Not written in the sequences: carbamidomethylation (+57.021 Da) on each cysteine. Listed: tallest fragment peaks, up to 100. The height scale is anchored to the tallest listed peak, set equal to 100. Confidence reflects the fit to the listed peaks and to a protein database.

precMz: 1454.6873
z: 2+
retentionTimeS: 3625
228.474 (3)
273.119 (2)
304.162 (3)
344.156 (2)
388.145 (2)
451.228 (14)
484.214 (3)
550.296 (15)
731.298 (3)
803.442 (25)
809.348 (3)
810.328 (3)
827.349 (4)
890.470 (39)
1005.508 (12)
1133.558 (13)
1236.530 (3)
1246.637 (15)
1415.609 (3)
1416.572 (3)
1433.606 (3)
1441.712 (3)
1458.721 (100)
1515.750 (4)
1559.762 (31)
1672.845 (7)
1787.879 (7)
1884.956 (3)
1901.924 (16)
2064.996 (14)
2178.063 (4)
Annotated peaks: y13 at 1458.721 | y8 at 890.470 | y14 at 1559.762 | y7 at 803.442 | y17 at 1901.924 | y11 at 1246.637 | y4 at 550.296 | y18 at 2064.996 | y3 at 451.228 | y10 at 1133.558 | y9 at 1005.508 | y15 at 1672.845 | y16 at 1787.879 | y19 at 2178.063 | b9-17 at 827.349 | y13-17 at 1441.712 | b14-17 at 1433.606 | y2 at 304.162 | b12 at 1236.530 | b6-18 at 484.214 | b8 at 731.298 | b4 at 344.156 | SAND internal at 388.145 | b3 at 273.119
Peptide call: ANSASANDLYNN[+0.9840]LTPDLQDSPGVVFER - 0.98
Mass error: +2.7 ppm
Explained intensity: 94%
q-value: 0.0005
Neutral mass: 2907.360 Da
Order not fixed by the main ion series: A1-S3, S5-D8, P15-D16, P21-V23, E26-R27

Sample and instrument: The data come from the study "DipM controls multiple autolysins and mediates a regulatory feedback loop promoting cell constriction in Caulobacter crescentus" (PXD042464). The sample analysed here came from Caulobacter vibrioides. The sample: strain: NA1000 derivative; material: cells; extract: anti-FLAG co-immunoprecipitation after formaldehyde crosslinking. Peptides were generated by digestion with trypsin. Fragmentation was carried out by HCD, with Q Exactive Plus as the instrument.